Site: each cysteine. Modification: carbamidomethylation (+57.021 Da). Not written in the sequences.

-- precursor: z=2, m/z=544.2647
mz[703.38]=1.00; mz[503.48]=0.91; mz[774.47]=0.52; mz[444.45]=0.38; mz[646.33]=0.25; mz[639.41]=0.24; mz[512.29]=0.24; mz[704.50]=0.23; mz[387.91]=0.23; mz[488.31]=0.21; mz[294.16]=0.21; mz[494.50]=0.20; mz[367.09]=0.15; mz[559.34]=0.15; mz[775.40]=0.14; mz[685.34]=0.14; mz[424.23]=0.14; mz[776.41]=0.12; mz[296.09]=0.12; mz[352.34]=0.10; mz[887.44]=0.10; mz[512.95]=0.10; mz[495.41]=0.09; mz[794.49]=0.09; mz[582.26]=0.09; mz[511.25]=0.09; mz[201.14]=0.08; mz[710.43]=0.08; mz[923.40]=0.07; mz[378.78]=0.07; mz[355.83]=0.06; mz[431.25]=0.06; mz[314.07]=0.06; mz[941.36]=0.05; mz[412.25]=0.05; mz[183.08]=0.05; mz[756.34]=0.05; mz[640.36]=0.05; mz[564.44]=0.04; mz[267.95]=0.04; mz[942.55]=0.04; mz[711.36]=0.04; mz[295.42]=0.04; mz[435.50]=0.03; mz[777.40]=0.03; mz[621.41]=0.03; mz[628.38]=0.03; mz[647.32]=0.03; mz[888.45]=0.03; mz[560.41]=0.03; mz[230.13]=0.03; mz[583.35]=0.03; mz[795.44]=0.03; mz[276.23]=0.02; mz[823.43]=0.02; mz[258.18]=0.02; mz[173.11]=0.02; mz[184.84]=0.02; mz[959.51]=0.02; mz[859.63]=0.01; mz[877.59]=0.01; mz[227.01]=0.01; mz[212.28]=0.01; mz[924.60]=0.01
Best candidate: EALAGSAGHM[+15.9949]K (high, 99%)
Mods: oxidation on M10 | Cleavages seen: 8 of 10 | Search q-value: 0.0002 | Protein match: Putative ribosomal RNA large subunit methyltransferase YwbD (ywbD, P39587) | Residues: 24-34 | Protein's organism: Bacillus subtilis | Neutral mass: 1086.515 Da | Order not fixed by the main ion series: E1-A2, M10-K11
Peak identities:
- 173.11: a2
- 183.08: b2-H2O
- 201.14: b2
- 276.23: y2-H2O
- 294.16: y2
- 296.09: b3-H2O
- 352.34: y7++
- 387.91: y8++
- 424.23: b5-H2O
- 431.25: y3
- 444.45: y9++
- 488.31: y4
- 511.25: b6-H2O
- 559.34: y5
- 560.41: y5 isotope
- 582.26: b7-H2O
- 583.35: b7-H2O isotope
- 628.38: y6-H2O
- 639.41: b8-H2O
- 640.36: b8-H2O isotope
- 646.33: y6
- 647.32: y6 isotope
- 685.34: y7-H2O
- 703.38: y7
- 704.50: y7 isotope
- 756.34: y8-H2O
- 774.47: y8
- 775.40: y8 isotope
- 794.49: b9
- 795.44: b9 isotope
- 887.44: y9
- 888.45: y9 isotope
- 923.40: b10-H2O

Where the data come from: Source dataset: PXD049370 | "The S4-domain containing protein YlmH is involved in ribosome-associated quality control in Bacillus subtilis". Sample origin: Bacillus subtilis subsp. subtilis str. 168. The study looks for new ribosome rescue factors in Bacillus subtilis and identifies YlmH as a ribosome-associated quality control factor. Proteomics of anti-FLAG pull-downs (YlmH-FLAG, other tagged proteins and an untagged control) confirmed that YlmH co-purifies with 50S ribosomal subunit proteins. The sample: strain: 168; material: cells; medium: LB; extract: anti-FLAG affinity pull-down, in-gel tryptic digest. Proteolytic enzyme: trypsin. Spectra from Q Exactive Plus. Fragment m/z values are accurate only to about 0.5.